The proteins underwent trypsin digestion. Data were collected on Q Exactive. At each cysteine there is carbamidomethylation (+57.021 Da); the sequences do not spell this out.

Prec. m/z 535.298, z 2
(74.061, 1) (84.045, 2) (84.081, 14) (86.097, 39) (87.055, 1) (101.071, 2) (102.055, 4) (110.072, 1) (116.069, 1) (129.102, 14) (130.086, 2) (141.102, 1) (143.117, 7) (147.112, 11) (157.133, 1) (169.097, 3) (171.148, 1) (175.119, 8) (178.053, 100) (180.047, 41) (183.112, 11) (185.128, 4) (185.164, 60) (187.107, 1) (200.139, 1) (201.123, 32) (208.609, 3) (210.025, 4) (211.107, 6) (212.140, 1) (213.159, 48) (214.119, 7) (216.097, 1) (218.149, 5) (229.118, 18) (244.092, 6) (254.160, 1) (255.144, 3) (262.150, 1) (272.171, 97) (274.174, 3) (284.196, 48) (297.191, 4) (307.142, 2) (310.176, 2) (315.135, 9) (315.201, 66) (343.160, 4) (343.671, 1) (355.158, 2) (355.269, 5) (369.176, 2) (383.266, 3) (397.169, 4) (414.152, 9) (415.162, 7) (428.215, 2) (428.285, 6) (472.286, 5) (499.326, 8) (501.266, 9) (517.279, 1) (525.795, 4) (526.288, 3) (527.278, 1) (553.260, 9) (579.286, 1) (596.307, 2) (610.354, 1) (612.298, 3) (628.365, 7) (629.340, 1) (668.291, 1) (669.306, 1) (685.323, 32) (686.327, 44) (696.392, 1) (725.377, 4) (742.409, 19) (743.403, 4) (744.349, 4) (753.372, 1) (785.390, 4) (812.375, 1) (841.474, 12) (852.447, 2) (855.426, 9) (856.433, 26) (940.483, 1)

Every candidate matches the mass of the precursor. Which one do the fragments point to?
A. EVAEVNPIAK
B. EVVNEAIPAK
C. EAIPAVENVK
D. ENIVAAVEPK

Selected: B, EVVNEAIPAK. The number of matched b and y ions is 6 for A, 10 for B, 1 for C and 3 for D.

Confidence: 0.99
Explained peaks:
ion	m/z
imm(E-H2O)	84.045
imm(K-NH3)	84.081
imm(L/I)	86.097
imm(N)	87.055
a1+	102.055
y1-H2O+	129.102
y1-NH3+	130.086
y1+	147.112
y2-H2O+	200.139
a2+	201.123
b2-H2O+	211.107
y2+	218.149
b2+	229.118
y3-H2O+	297.191
b3-H2O+	310.176
y3+	315.201
internal VNE	343.160
internal NEAI	428.215
y4+	428.285
y5+	499.326
precursor-H2O++	526.288
b5-H2O+	553.260
y6-H2O+	610.354
y6+	628.365
y7-NH3+	725.377
y7+	742.409
y8+	841.474
b8+	852.447